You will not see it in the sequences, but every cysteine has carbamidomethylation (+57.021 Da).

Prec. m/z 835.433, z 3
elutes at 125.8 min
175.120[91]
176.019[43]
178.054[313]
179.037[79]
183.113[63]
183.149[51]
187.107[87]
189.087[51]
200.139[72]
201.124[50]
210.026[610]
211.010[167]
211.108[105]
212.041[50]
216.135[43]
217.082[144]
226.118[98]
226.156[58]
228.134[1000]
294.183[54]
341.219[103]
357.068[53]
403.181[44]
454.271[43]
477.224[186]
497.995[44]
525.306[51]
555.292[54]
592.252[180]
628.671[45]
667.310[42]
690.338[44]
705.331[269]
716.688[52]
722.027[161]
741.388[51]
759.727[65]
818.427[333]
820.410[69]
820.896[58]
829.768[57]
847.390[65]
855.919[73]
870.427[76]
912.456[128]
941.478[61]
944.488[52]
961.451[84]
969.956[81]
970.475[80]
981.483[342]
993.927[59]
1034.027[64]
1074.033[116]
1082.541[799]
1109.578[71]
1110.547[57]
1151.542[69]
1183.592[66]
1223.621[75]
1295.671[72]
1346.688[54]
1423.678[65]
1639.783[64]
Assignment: LNIPKDLASEEANKYLIDACAR
Probability correct: 0.99
Mods: only the fixed ones
Chemical formula: C108H178N30O36S
Calculated monoisotopic mass: 2503.2741 Da
Matched intensity: 63%
Backbone bonds with an ion: 15 of 21
Neutral mass: 2503.277 Da
Order not fixed by the main ion series: L1-N2, S9-A12, A19-A21
Peak labels:
  175.120 y(1)
  189.087 internal SE-CO
  200.139 a(2)
  211.108 b(2)-NH3
  217.082 internal SE
  226.156 internal PK
  228.134 b(2)
  341.219 b(3)
  477.224 y(4)
  525.306 internal PKDLA
  555.292 y(9)++
  592.252 y(5)
  705.331 y(6)
  722.027 y(19)+++
  759.727 y(20)+++
  818.427 y(7)
  829.768 parent-NH3+++
  847.390 y(15)-NH3++
  855.919 y(15)++
  912.456 y(16)++
  961.451 y(17)-NH3++
  969.956 y(17)++
  981.483 y(8)
  1034.027 y(18)++
  1074.033 y(19)-NH3++
  1082.541 y(19)++
  1109.578 y(9)
  1223.621 y(10)
  1639.783 y(14)

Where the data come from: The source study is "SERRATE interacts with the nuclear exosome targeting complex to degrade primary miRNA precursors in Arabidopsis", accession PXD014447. The sample derives from Arabidopsis thaliana. Protein cleavage by trypsin. Recorded on Q Exactive.